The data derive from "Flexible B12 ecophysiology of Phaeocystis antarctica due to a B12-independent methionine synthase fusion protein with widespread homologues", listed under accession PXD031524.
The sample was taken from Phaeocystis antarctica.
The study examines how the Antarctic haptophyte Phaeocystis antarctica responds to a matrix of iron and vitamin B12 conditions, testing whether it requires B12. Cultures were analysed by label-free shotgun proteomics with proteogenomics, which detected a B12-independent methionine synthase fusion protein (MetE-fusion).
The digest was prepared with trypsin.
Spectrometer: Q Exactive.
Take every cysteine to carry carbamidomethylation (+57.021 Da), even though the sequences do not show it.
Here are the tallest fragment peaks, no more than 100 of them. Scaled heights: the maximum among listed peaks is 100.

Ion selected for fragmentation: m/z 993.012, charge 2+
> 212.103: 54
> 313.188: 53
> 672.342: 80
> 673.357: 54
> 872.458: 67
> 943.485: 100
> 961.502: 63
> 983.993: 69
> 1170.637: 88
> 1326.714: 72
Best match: QLAAQM[Oxidation]GVNLASIAGTGPGGR
How sure: 0.90
Alternative assignments: none close
Formula: C82H141N27O28S
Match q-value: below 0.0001
Residues the ladder does not order: Q1-A3, A4-M6, G7-V8, N9-L10, S12-I13, A14-R21
Peaks accounted for:
212.103,internal-GPG
313.188,b3
672.342,y8
872.458,y10
943.485,y11
1170.637,y13
1326.714,y15